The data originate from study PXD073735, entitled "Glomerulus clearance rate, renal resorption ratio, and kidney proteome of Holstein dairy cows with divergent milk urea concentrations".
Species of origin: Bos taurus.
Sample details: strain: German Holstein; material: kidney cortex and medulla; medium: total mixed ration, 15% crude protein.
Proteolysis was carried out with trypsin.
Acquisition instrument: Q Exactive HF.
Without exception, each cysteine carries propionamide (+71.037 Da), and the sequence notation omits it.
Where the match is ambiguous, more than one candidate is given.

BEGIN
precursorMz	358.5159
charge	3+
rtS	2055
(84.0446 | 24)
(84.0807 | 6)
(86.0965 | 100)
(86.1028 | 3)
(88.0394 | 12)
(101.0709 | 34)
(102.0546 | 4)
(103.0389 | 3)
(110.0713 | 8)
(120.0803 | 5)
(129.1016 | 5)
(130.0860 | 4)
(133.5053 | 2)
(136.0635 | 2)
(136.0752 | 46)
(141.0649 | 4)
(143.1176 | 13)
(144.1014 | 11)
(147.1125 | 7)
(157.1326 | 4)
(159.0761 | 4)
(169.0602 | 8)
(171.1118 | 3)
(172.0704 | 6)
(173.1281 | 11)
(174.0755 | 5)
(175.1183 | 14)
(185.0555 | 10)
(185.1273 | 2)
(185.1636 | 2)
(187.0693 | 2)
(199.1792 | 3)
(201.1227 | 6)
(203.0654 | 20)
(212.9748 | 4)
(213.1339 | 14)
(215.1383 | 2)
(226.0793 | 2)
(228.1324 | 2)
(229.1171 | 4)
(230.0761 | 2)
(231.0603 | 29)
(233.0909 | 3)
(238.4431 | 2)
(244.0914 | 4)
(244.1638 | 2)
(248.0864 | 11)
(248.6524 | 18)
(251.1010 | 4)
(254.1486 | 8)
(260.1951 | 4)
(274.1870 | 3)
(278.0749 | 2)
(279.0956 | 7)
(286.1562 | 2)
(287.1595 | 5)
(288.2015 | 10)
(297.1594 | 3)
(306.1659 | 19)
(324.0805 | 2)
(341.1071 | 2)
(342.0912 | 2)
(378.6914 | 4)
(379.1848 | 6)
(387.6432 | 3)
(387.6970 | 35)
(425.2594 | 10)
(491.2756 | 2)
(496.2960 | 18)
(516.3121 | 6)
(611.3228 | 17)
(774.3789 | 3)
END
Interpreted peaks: 175.1183 -> y(1), 288.2015 -> y(2), 425.2594 -> y(3), 213.1339 -> y(3)(2+), 496.2960 -> y(4), 248.6524 -> y(4)(2+), 611.3228 -> y(5), 306.1659 -> y(5)(2+), 774.3789 -> y(6), 387.6970 -> y(6)(2+), 187.0693 -> b(2), 297.1594 -> y(5)-H2O(2+), 378.6914 -> y(6)-H2O(2+), 379.1848 -> y(6)-NH3(2+), 169.0602 -> b(2)-H2O, 102.0546 -> a(1), 159.0761 -> a(2), 143.1176 -> internal GI-CO, 171.1118 -> internal GI, 251.1010 -> internal YD-CO, 279.0956 -> internal YD, 84.0446 -> immonium E-H2O, 86.0965 -> immonium L/I, 88.0394 -> immonium D, 110.0713 -> immonium H, 136.0752 -> immonium Y
Assignment: EGIYDAHIR
Confidence: near certain
Close rivals: none close
PTMs: none | Molecular formula: C47H72N14O15 | Calculated monoisotopic mass: 1072.5302 Da | Precursor error: -4.0 ppm | Intensity explained: 60% | Cleavages seen: 7 of 8 | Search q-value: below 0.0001 | Measured neutral mass: 1072.526 Da